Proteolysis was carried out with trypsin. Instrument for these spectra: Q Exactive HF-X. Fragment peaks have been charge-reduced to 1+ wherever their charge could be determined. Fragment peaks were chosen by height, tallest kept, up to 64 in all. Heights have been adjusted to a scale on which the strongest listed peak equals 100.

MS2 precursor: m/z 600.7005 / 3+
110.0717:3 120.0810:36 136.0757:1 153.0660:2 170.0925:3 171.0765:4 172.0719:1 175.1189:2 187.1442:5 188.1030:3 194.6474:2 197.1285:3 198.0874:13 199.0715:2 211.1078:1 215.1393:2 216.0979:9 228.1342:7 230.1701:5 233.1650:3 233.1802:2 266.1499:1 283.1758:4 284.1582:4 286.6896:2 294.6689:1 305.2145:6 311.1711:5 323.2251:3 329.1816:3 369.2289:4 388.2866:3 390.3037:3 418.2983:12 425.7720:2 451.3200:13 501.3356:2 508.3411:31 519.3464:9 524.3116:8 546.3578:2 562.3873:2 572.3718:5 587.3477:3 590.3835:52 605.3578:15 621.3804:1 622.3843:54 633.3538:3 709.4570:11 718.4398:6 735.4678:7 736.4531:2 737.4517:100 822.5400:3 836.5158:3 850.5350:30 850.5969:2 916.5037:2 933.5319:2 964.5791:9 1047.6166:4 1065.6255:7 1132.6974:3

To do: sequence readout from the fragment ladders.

The precursor appears at m/z 600.7005 with charge 3+; its neutral mass is 1799.080 Da.

The y ladder begins at 19.018 (water plus a proton) and is read from the C-terminus:
y1 451.3200: +432.3022 = K(+304.21)
y2 508.3411: +57.0211 = G
y3 622.3843: +114.0432 = N
y4 735.4678: +113.0835 = L/I
y5 836.5158: +101.0480 = T
Subtract the last y ion from the whole peptide (MH+): 963.57 = a gap, left open

In the b series, reading runs from the N-terminus and begins at a proton (1.007):
b1 418.2983: +417.2910 = L/I with the terminal +304.21
b2 519.3464: +101.0481 = T
b3 590.3835: +71.0371 = A
b4 737.4517: +147.0682 = F
b5 850.5350: +113.0833 = L/I
b6 964.5791: +114.0441 = N
b7 1065.6255: +101.0464 = T

The matched peptide is (tmtpro)-LTAFINTLNGK(tmtpro), calculated mass 1799.080 Da. The mass differences alone cannot distinguish L from I.

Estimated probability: 0.99
Assigned peaks:
* 120.0810 = immonium F
* 172.0719 = int NG
* 187.1442 = int TL-CO
* 188.1030 = int NT-CO
* 197.1285 = int TL-H2O
* 198.0874 = int NT-H2O
* 215.1393 = int TL
* 216.0979 = int NT
* 228.1342 = int IN
* 305.2145 = intact tag
* 311.1711 = int INT-H2O
* 329.1816 = int INT
* 390.3037 = a1
* 418.2983 = b1
* 451.3200 = y1
* 501.3356 = b2-H2O
* 508.3411 = y2
* 519.3464 = b2
* 562.3873 = a3
* 572.3718 = b3-H2O
* 590.3835 = b3
* 605.3578 = y3-NH3
* 622.3843 = y3
* 709.4570 = a4
* 718.4398 = y4-NH3
* 735.4678 = y4
* 737.4517 = b4
* 822.5400 = a5
* 836.5158 = y5
* 850.5350 = b5
* 933.5319 = y6-NH3
* 964.5791 = b6
* 1047.6166 = b7-H2O
* 1065.6255 = b7